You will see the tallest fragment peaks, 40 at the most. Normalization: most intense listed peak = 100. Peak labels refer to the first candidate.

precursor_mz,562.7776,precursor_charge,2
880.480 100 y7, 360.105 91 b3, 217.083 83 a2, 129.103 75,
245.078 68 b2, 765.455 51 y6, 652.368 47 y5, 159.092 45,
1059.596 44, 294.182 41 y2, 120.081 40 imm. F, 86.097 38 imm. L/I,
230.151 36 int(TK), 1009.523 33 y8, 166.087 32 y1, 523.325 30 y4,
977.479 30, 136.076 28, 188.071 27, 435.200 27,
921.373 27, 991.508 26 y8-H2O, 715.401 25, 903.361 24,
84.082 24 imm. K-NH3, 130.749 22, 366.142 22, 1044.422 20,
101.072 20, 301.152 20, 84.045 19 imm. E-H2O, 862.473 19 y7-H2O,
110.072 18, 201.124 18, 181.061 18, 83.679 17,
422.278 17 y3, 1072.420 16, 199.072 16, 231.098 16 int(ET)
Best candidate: DEDLETKKF (confidence 99%)
Modifications: none | Monoisotopic mass: 1123.5397 Da | Precursor mass error: +0.8 ppm | Explained intensity: 59% | Backbone bonds with an ion: 8 of 8 | Source protein: Neurogenic locus notch homolog protein 1 (NOTCH1, P46531) | Species: Homo sapiens

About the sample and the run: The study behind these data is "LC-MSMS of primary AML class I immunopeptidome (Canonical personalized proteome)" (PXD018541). Derived from Homo sapiens. Sample conditions: material: xenograft tumor from NSG mouse; clinical group: acute myeloid leukemia; extract: MHC class I peptides. Protease treatment was omitted before the peptides were measured. Tandem mass spectra were obtained on Q Exactive HF.